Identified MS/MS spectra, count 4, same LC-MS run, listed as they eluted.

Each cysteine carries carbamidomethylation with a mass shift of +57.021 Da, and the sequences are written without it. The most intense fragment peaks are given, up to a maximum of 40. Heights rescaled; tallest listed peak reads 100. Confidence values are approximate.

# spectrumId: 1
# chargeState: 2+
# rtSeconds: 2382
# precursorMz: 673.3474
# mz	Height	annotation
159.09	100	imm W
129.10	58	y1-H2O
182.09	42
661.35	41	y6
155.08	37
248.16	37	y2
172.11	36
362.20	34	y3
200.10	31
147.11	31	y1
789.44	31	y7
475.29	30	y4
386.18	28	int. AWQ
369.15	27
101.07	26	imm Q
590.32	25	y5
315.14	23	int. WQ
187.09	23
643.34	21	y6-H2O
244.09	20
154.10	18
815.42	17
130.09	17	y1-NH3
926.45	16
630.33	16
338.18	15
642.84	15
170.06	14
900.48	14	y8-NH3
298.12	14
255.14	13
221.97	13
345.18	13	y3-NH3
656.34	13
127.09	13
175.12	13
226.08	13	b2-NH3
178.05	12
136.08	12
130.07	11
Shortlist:
- [+43.0058]-QAWQKADINTK 0.98
Mods: carbamylation on the N-terminus | Chemical formula: C58H92N18O19 | Calculated monoisotopic mass: 1344.6786 Da

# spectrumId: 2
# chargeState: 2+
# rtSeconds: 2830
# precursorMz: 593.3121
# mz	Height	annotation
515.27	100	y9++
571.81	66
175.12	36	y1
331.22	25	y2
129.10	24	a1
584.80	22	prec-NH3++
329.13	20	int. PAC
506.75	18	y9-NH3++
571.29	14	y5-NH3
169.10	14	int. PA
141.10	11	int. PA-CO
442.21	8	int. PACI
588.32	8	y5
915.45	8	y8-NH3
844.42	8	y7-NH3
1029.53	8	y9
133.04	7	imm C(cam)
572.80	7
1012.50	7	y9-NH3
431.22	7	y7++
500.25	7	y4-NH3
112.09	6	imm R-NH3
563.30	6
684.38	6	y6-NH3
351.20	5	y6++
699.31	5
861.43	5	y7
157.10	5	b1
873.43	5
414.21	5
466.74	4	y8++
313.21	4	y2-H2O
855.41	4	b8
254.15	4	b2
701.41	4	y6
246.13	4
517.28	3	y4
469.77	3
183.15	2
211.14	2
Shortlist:
- [+43.0058]-IPACIAGERR 0.99
Mods: carbamylation on the N-terminus | Chemical formula: C48H84N18O15S | Calculated monoisotopic mass: 1184.6084 Da

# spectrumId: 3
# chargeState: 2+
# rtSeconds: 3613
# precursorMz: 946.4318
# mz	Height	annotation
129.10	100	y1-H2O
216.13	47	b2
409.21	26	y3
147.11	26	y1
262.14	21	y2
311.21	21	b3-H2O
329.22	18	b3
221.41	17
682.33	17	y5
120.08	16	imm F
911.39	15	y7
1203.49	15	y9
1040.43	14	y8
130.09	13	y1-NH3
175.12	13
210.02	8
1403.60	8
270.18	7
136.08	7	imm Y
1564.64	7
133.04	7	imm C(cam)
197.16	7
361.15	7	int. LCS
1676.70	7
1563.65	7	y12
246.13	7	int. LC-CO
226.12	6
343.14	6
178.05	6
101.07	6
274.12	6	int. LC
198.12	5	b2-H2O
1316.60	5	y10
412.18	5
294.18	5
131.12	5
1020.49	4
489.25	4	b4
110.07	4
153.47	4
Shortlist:
- SKLCSLYENDCIFDK 0.99
Mods: only the fixed ones | Chemical formula: C81H126N20O28S2 | Calculated monoisotopic mass: 1890.8492 Da

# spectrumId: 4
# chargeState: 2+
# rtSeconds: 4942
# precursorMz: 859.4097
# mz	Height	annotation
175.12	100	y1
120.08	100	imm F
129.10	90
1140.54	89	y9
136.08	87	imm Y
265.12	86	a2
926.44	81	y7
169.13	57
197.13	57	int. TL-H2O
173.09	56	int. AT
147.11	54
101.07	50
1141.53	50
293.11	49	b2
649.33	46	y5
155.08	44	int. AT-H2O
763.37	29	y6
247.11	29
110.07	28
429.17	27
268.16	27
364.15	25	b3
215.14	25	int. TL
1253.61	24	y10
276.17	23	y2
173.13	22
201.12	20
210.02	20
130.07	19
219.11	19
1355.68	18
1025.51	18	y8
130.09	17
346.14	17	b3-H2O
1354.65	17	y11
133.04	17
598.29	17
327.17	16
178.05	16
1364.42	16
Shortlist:
- Q[+0.9840]YATLDVYNPFETR 0.99
Mods: deamidation on Q1 | Chemical formula: C78H112N18O26 | Calculated monoisotopic mass: 1716.7995 Da

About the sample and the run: The biological material was derived from Homo sapiens. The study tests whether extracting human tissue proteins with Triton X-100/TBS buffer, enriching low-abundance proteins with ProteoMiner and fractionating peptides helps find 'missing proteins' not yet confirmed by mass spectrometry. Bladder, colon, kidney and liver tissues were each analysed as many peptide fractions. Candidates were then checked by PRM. The sample: material: colon tissue; method: LC-MS/MS, Q Exactive HF. The digestion used trypsin. The fragmentation method was HCD.